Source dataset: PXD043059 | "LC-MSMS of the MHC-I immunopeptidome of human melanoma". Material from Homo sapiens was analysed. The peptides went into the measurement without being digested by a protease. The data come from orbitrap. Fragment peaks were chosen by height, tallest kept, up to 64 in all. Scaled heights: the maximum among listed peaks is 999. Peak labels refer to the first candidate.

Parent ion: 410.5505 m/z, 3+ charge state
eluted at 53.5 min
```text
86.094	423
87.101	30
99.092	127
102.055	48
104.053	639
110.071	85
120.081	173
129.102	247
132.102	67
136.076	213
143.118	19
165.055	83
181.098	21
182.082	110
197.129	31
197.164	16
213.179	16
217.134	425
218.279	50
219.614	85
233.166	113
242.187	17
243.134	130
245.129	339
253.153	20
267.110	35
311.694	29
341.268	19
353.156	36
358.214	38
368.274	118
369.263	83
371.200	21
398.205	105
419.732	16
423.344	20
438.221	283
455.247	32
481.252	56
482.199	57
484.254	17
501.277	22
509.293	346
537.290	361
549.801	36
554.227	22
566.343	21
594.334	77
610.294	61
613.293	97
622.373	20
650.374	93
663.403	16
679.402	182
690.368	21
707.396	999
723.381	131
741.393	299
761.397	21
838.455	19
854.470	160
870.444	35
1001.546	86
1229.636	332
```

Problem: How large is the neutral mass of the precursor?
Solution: First m/z − 1.00728, then × 3: 1228.630 Da.

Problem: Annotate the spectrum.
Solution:
- 132.10: y1
- 398.21: y3
- 613.29: y5
- 741.39: y6
- 371.20: y6²⁺
- 854.47: y7
- 1001.55: y8
- 501.28: y8²⁺
- 549.80: y9²⁺
- 243.13: y2-H2O
- 723.38: y6-H2O
- 1229.64: parent
- 353.16: int. SQH
- 358.21: int. PFI
- 481.25: int. KSQH
- 482.20: int. SQHE
- 86.09: imm(L/I)
- 102.06: imm(E)
- 104.05: imm(M)
- 110.07: imm(H)
- 120.08: imm(F)

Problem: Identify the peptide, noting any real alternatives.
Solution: MPFIKSQHEL (0.99)

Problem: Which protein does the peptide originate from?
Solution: Protein zwilch homolog (ZWILCH, Q9H900), residues 478 to 487.